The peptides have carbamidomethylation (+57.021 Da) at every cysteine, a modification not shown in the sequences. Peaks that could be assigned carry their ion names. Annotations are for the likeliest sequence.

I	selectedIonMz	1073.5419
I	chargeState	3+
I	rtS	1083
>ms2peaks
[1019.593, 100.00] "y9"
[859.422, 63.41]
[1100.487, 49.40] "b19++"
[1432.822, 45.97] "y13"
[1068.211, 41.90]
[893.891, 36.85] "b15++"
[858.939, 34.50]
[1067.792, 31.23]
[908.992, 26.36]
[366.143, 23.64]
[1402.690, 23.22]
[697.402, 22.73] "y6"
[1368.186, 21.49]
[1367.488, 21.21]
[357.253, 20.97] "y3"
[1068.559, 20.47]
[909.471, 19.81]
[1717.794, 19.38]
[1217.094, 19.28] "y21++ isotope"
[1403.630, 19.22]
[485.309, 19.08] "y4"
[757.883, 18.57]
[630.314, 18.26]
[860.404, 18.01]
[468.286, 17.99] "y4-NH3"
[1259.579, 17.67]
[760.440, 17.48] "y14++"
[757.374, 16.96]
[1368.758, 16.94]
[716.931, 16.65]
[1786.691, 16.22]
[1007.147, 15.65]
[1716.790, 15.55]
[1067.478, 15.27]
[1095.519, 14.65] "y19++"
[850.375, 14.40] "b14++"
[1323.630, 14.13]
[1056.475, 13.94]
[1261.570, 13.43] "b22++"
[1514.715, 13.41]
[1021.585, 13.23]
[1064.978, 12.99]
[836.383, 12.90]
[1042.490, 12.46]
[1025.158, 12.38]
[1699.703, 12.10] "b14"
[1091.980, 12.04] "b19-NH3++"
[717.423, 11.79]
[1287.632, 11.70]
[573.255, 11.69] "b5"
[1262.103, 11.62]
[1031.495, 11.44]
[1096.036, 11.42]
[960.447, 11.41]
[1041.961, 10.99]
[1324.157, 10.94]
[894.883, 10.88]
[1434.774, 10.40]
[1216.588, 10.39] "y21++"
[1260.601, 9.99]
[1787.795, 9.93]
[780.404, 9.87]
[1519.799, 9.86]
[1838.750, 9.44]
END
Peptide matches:
#1 SLENETLNKEEDCHSPTSKPPKPDQPLK [90%]
Molecular formula: C136H220N38O50S | Error: +14.8 ppm | Intensity explained: 35% | Backbone bonds with an ion: 9 of 27 | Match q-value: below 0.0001 | Organism: Homo sapiens | Precursor neutral mass: 3217.604 Da

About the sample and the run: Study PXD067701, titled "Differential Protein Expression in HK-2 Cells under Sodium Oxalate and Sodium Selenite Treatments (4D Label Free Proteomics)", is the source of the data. Sample: Homo sapiens. Conditions of this sample: strain: HK-2; material: cells. Peptides were produced with trypsin as the protease. Mass spectrometer: Q Exactive. Fragmentation method: HCD.